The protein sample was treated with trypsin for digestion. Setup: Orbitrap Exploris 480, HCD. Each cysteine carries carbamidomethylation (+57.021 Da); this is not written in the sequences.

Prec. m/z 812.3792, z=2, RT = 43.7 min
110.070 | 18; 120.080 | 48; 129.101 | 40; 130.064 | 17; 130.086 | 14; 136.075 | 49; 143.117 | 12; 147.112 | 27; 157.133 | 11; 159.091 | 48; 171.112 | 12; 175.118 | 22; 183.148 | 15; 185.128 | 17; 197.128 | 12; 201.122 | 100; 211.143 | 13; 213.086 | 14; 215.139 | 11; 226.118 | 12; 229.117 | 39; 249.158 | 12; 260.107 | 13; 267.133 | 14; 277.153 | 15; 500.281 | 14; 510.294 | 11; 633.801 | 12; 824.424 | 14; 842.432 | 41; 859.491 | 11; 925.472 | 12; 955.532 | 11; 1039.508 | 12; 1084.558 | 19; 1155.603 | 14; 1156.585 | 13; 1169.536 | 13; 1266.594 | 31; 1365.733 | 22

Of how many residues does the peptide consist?
It contains 13 residues.

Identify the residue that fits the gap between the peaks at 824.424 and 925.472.
The observed gap, 101.048, agrees with the residue mass of threonine (T), 101.048.

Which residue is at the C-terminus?
K, that is, lysine.

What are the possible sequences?
DIEPDETWQSYLK - very high

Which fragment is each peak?
201.122: a_2, 136.075: Imm-Y, 159.091: Imm-W, 129.101: y_1-H2O, 229.117: b_2, 1266.594: y_10, 147.112: y_1, 277.153: int. YL, 130.086: y_1-NH3, 824.424: y_6, 213.086: int. PD, 1169.536: y_9, 925.472: y_7, 633.801: y_10(2+), 249.158: int. YL-CO, 510.294: y_4